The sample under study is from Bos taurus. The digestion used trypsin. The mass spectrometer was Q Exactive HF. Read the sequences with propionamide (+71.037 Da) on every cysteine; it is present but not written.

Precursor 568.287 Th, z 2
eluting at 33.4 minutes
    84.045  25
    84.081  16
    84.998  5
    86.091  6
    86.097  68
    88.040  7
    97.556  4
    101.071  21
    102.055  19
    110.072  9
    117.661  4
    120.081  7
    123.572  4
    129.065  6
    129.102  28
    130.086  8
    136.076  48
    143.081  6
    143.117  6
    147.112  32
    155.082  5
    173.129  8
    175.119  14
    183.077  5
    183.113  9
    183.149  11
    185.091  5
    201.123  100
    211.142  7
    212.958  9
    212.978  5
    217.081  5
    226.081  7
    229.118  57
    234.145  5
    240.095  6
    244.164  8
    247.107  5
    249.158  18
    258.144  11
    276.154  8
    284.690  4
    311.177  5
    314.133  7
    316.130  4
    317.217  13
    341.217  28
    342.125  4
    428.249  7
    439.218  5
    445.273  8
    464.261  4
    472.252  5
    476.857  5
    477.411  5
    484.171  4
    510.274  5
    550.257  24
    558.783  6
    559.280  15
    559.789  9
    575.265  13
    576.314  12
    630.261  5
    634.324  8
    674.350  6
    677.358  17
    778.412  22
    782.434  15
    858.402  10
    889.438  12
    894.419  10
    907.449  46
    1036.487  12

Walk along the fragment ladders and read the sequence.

The precursor's neutral mass is 1134.559 Da, given m/z 568.287 and charge 2+.

Beginning at water plus a proton (19.018), read the y ions from the C-terminus:
y1 147.112: +128.094 = K
y3 317.217: +170.105 = a gap that fits A + V, or G + L/I (order open)
y4 445.273: +128.056 = Q
y5 576.314: +131.041 = M
y6 677.358: +101.044 = T
y7 778.412: +101.054 = T
y8 907.449: +129.037 = E
y9 1036.487: +129.038 = E
Difference between MH+ and the last y ion: 99.08 = V

Combined: VEETTMQ(170.105 Da)K. These steps give only the mass of each gap.

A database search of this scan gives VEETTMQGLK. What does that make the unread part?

GL accounts for the 170.105 gap (calc. 170.106).
Whole peptide: calculated 1134.559 Da, measured 1134.559.

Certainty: near certain
Interpreted peaks: 84.045 is Imm-E-H2O, 84.081 is Imm-K-NH3, 86.097 is Imm-L/I, 101.071 is Imm-Q, 102.055 is Imm-E, 129.102 is y1-H2O, 130.086 is y1-NH3, 147.112 is y1, 201.123 is a2, 229.118 is b2, 317.217 is y3, 428.249 is y4-NH3, 445.273 is y4, 559.280 is p-H2O++, 576.314 is y5, 677.358 is y6, 778.412 is y7, 889.438 is y8-H2O, 907.449 is y8, 1036.487 is y9